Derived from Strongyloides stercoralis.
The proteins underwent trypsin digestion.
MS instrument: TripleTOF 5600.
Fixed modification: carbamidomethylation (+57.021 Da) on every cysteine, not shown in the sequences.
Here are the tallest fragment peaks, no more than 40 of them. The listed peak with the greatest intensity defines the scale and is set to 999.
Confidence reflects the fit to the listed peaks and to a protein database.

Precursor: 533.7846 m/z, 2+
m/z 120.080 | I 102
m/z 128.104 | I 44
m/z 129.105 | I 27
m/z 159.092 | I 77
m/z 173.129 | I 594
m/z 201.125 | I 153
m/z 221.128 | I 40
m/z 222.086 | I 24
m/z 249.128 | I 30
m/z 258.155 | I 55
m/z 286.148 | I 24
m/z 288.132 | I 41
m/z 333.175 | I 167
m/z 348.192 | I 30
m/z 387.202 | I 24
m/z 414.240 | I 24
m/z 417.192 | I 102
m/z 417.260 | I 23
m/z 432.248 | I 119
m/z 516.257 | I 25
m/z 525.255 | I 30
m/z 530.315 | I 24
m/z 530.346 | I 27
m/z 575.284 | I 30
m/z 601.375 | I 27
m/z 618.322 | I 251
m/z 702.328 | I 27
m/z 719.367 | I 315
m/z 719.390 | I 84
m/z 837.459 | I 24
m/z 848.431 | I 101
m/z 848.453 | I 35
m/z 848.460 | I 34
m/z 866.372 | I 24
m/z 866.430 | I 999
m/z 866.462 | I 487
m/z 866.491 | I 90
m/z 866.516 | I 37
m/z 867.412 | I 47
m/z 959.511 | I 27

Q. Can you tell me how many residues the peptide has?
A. 9 residues.

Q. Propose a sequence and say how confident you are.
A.
1) SIFTWVGEK (confidence 99%)

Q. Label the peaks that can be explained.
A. 120.080 = immonium F, 159.092 = immonium W, 173.129 = a_2, 201.125 = b_2, 288.132 = int. TW, 333.175 = y_3, 348.192 = b_3, 387.202 = int. TWV, 414.240 = y_4-H2O, 432.248 = y_4, 618.322 = y_5, 719.367 = y_6, 848.431 = y_7-H2O, 866.430 = y_7